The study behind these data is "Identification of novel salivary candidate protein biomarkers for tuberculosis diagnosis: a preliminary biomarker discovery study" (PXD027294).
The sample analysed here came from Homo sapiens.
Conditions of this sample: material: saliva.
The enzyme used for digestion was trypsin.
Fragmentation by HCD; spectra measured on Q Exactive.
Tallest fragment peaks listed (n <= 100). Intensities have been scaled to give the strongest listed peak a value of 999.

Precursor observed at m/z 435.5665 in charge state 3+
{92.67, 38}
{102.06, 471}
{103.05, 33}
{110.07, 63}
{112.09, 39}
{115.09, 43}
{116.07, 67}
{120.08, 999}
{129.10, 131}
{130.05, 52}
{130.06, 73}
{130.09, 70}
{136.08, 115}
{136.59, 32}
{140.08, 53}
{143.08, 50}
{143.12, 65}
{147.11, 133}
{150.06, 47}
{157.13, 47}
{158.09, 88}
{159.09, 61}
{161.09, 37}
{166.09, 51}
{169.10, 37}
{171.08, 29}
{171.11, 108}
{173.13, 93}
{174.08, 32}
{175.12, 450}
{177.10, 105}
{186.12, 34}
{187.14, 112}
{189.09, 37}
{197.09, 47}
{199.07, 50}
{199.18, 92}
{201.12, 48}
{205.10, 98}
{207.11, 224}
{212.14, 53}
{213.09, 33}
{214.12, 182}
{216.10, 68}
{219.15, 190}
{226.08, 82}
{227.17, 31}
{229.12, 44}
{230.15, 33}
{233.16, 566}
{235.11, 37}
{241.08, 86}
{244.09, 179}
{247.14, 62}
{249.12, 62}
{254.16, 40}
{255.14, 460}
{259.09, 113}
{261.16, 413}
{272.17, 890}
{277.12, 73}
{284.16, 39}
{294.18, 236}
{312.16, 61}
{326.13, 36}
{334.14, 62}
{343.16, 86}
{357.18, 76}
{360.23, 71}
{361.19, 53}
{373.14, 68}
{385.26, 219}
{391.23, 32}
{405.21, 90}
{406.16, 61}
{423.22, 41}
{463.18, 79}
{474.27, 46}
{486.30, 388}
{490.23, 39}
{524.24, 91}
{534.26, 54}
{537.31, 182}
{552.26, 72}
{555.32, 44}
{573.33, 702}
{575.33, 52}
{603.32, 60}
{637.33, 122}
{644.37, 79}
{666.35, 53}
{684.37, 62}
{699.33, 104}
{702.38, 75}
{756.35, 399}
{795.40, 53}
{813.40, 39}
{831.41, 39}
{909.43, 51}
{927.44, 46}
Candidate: LFVNEESTIPR, confident, 99%
PTMs: none
Elemental formula: C58H93N15O19
Error: +0.3 ppm
Intensity explained: 61%
Cleavages seen: 9 of 10
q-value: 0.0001
From protein: Polymeric immunoglobulin receptor (PIGR, P01833)
Protein's organism: Homo sapiens
Stretches of unproven order: L1-F2
Peak identities: 175.12 y(1) | 272.17 y(2) | 136.59 y(2)^2 | 385.26 y(3) | 486.30 y(4) | 573.33 y(5) | 702.38 y(6) | 831.41 y(7) | 261.16 b(2) | 360.23 b(3) | 474.27 b(4) | 603.32 b(5) | 158.09 y(1)-NH3 | 254.16 y(2)-H2O | 255.14 y(2)-NH3 | 555.32 y(5)-H2O | 684.37 y(6)-H2O | 927.44 y(8)-H2O | 233.16 a(2) | 161.09 int(ST-CO) | 171.08 int(ST-H2O) | 186.12 int(VN-CO) | 189.09 int(ST) | 214.12 int(VN) | 216.10 int(NE-CO) | 219.15 int(FV-CO) | 226.08 int(NE-H2O) | 241.08 int(EE-H2O) | 244.09 int(NE) | 247.14 int(FV) | 259.09 int(EE) | 343.16 int(VNE) | 361.19 int(FVN) | 373.14 int(NEE) | 490.23 int(FVNE) | 102.06 Imm-E | 112.09 Imm-R-NH3 | 120.08 Imm-F